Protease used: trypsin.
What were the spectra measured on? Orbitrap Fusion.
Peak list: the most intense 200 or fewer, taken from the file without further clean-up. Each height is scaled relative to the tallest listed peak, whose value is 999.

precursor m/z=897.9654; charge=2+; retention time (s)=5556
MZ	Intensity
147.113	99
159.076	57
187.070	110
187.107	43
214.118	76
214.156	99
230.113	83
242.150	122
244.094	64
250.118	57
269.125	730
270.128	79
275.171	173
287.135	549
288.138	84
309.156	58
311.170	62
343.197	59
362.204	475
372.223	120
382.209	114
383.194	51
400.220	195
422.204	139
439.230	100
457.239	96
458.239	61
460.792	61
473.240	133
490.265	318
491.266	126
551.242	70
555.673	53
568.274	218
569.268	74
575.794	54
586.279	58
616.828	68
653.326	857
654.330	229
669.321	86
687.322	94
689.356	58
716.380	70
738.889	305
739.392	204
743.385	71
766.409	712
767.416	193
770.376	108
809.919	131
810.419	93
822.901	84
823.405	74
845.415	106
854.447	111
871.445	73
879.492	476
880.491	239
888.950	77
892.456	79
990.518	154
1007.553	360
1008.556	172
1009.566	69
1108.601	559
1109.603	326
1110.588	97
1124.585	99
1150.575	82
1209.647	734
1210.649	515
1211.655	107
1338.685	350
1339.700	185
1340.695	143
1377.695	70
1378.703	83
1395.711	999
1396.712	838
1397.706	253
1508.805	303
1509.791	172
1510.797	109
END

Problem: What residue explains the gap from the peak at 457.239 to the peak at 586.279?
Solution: Subtraction gives 129.040, which matches the residue mass of glutamate (E) (129.043).

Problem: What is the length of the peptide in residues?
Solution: Residues: 17.

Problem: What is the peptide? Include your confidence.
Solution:
* GTQLGETTQLLYQSGAK 99%

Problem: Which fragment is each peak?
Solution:
ion	m/z
y1	147.11
b2	159.08
GE internal	187.07
QL-28 internal	214.16
TQ internal	230.11
QL internal	242.15
b3-18	269.13
b3-18 iso1	270.13
y3	275.17
b3	287.14
b3 iso1	288.14
TQL internal	343.20
y4	362.20
a4	372.22
b4-18	382.21
b4-17	383.19
b4	400.22
b5-18	439.23
b5	457.24
b5 iso1	458.24
y5-17	473.24
y5	490.27
y5 iso1	491.27
b6-18	568.27
b6	586.28
y6	653.33
y6 iso1	654.33
b7-18	669.32
y13-18^2+	689.36
y7	766.41
y7 iso1	767.42
y15-18^2+	809.92
y15-18^2+ iso1	810.42
y8	879.49
y8 iso1	880.49
y9-17	990.52
y9	1007.55
y9 iso1	1008.56
y9 iso2	1009.57
y10	1108.60
y10 iso1	1109.60
b11-18	1124.59
y11	1209.65
y11 iso1	1210.65
y11 iso2	1211.66
y12	1338.69
y13-18	1377.70
y13-18 iso1	1378.70
y13	1395.71
y13 iso1	1396.71
y13 iso2	1397.71
y14	1508.81